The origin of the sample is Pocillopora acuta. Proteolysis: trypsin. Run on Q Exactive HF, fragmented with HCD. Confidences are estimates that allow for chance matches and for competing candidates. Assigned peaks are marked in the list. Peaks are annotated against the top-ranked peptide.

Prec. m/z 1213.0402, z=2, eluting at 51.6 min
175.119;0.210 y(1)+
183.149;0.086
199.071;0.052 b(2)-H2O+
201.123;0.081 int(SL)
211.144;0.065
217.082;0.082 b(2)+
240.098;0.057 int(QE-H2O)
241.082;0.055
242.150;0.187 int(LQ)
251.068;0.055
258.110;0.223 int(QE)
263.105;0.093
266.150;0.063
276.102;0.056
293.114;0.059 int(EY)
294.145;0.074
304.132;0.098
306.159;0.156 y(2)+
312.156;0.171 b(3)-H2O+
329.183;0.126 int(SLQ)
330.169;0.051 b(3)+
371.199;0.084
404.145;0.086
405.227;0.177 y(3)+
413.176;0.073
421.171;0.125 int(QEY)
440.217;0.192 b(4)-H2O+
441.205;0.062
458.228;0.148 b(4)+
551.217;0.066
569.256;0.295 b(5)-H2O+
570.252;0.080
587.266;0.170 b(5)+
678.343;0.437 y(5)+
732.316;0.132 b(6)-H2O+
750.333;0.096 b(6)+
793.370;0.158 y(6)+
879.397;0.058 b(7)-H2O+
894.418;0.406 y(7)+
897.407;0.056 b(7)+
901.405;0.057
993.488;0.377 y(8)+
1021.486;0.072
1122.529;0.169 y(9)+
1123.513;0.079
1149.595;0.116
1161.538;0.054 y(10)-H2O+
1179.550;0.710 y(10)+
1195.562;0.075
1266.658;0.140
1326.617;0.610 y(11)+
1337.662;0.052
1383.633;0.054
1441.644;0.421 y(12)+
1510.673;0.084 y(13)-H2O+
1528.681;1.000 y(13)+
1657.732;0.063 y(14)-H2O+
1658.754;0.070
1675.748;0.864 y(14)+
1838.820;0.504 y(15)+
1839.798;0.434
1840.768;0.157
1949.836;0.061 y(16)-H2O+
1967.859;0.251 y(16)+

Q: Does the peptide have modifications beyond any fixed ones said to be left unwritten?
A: Yes, it is modified: carbamidomethylation on C16.

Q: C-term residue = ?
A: Arginine [R].

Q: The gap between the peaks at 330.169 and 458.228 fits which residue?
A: The interval measures 128.059 and matches glutamine (Q), residue mass 128.059.

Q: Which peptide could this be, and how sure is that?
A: ESLQEYFSDFGEVTDC[Carbamidomethyl]IVMR [99%]

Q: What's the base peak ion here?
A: That's y(13)+ at m/z 1528.681, in other words the last 13 residues (SDFGEVTDCIVMR), charge 1+.

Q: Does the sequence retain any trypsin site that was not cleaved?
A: Zero missed sites.

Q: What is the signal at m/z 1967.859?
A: m/z 1967.859 is y(16)+: the last 16 residues (EYFSDFGEVTDCIVMR), charge 1+.